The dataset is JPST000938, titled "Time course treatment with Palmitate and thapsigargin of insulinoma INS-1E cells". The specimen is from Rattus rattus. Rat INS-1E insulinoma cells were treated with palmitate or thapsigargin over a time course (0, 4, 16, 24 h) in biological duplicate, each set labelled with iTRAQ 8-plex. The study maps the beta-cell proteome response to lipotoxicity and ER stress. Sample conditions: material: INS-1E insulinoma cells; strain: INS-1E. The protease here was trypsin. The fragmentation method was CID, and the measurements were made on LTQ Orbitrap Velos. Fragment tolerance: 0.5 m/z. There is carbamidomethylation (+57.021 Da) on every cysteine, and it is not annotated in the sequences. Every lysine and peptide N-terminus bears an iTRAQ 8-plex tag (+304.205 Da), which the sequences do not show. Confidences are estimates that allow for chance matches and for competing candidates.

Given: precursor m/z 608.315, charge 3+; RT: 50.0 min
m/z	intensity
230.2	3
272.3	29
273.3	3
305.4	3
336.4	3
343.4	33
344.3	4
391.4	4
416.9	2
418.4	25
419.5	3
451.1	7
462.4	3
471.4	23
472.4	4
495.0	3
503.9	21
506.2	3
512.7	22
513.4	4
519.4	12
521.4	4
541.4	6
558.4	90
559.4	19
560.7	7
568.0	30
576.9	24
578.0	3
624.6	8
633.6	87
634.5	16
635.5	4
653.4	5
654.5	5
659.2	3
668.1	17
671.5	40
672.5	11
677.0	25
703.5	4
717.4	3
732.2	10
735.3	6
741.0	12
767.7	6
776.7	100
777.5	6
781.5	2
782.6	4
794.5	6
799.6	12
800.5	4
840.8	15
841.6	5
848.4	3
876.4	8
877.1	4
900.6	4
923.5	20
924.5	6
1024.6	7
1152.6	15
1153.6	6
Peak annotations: 272.3 is y2, 336.4 is y6++, 343.4 is y3, 418.4 is b1, 419.5 is b1 13C, 451.1 is y8++, 471.4 is y4, 472.4 is y4 13C, 503.9 is b6-H2O++, 512.7 is b6++, 519.4 is b2, 541.4 is y5-NH3, 558.4 is y5, 559.4 is y5 13C, 568.0 is b7-H2O++, 576.9 is b7++, 624.6 is b8-H2O++, 633.6 is b8++, 668.1 is b9-H2O++, 671.5 is y6, 672.5 is y6 13C, 677.0 is b9++, 703.5 is y12++, 732.2 is b10-H2O++, 741.0 is b10++, 776.7 is b11++, 781.5 is y7-H2O, 794.5 is b4, 799.6 is y7, 800.5 is y7 13C, 900.6 is y8, 923.5 is b5, 924.5 is b5 13C, 1024.6 is b6, 1152.6 is b7, 1153.6 is b7 13C
Possible identities:
#1 LTDCETQLSQAPR - 99%
Chemical formula: C68[13C]7H127N22[15N]O27S
Monoisotopic mass: 1821.9198 Da
Explained intensity: 84%
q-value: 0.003
Source protein: Fatty-acid amide hydrolase 1 (Faah, P97612)
Order not fixed by the main ion series: D3-C4, P12-R13